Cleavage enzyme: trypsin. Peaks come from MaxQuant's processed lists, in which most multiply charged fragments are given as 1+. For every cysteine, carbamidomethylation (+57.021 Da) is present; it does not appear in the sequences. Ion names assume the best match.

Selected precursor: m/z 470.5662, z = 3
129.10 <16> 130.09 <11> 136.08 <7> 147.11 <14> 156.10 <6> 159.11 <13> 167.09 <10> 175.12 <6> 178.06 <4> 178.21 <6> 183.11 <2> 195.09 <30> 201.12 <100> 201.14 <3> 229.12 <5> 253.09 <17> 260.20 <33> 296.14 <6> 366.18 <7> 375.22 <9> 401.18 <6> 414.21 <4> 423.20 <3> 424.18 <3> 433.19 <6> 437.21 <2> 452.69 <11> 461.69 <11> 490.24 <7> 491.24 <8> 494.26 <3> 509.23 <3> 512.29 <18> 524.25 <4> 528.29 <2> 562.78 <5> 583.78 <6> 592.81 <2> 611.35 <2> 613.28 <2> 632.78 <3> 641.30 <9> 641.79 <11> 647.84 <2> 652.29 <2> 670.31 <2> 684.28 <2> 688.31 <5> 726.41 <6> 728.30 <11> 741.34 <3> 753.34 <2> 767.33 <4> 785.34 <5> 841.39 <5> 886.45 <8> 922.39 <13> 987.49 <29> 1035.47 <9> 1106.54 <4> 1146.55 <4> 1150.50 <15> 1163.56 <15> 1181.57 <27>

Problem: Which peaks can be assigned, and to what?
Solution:
* 147.11 = y(1)
* 260.20 = y(2)
* 375.22 = y(3)
* 512.29 = y(4)
* 726.41 = y(6)
* 886.45 = y(7)
* 987.49 = y(8)
* 562.78 = y(9)²⁺
* 1181.57 = y(10)
* 647.84 = y(11)²⁺
* 229.12 = b(2)
* 423.20 = b(4)
* 524.25 = b(5)
* 684.28 = b(6)
* 785.34 = b(7)
* 1035.47 = b(9)
* 1150.50 = b(10)
* 129.10 = y(1)-H2O
* 130.09 = y(1)-NH3
* 494.26 = y(4)-H2O
* 1106.54 = y(9)-H2O
* 1163.56 = y(10)-H2O
* 767.33 = b(7)-H2O
* 509.23 = b(9)-H2O²⁺
* 201.12 = a(2)
* 167.09 = internal GH-CO
* 195.09 = internal GH
* 253.09 = internal HD
* 296.14 = internal GHT
* 366.18 = internal LHD

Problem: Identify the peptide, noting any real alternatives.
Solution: DIGHTCTLHDLK - almost certain

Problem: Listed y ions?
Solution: y1, y2, y3, y4, y6, y7, y8, y9, y10 and y11.

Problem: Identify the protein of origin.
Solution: Protein purity of essence isoform X1 (LOC118262946, A0A9R0DUV4, Spodoptera frugiperda), residues 5042 to 5053; the same sequence is also encoded elsewhere (other genes: 2).

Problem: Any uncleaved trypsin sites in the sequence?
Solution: Missed sites: 0.

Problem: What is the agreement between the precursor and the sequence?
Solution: We calculate m/z 470.5662, so the error is -0.1 ppm.